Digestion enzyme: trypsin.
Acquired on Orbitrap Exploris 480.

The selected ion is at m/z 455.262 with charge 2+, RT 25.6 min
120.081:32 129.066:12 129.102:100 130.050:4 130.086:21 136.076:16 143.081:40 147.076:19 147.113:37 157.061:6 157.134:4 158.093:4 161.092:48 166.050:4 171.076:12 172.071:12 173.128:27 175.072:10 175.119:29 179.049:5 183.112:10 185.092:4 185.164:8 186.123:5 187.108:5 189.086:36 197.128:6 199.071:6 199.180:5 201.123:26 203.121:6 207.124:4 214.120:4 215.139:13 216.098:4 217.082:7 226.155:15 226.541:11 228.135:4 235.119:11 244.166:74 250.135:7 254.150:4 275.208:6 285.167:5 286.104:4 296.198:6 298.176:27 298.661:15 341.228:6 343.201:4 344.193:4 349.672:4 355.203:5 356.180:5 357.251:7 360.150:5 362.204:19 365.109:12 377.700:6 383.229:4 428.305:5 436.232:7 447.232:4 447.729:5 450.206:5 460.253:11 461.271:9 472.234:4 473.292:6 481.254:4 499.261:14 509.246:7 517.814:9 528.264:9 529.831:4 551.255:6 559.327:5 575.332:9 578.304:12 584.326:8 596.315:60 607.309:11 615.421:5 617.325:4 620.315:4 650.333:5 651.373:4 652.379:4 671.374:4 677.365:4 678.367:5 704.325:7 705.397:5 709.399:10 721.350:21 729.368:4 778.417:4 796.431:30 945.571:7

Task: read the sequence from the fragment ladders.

The precursor ion (m/z 455.262, charge 2+) has a neutral mass of 908.509 Da.

Stepping through the y ions from the C-terminus, beginning from water plus a proton (19.018):
y1 147.113: +128.095 = K
y? 362.204: +215.091 = tentatively N + T, or Q + S, order unknown
y? 499.261: +137.057 = H
y? 596.315: +97.054 = P
y? 709.399: +113.084 = L/I
y? 796.431: +87.032 = S
Taking the last y ion from MH+ leaves 113.09 = L/I

These singly charged ions give only part of the sequence: LSLPH[gap 215.091]K. L is written for L/I.

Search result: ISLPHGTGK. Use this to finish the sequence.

- GTG: calculated 215.091, observed 215.091
Its calculated mass is 908.508 Da, and the precursor gives 908.509.

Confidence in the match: 0.99
Fragment assignments: 129.102 -> y(1)-H2O | 596.315 -> y(6) | 147.113 -> y(1) | 796.431 -> y(8) | 173.128 -> a(2) | 298.176 -> int(SLP) | 201.123 -> b(2) | 130.086 -> y(1)-NH3 | 362.204 -> y(4) | 298.661 -> y(6)++ | 499.261 -> y(5) | 578.304 -> y(6)-H2O | 709.399 -> y(7) | 183.112 -> b(2)-H2O | 250.135 -> y(5)++ | 296.198 -> b(3)-H2O | 186.123 -> y(2)-H2O | 187.108 -> y(2)-NH3 | 355.203 -> y(7)++ | 450.206 -> int(PHGTG) | 344.193 -> y(4)-H2O | 778.417 -> y(8)-H2O | 481.254 -> y(5)-H2O | 216.098 -> int(GTG)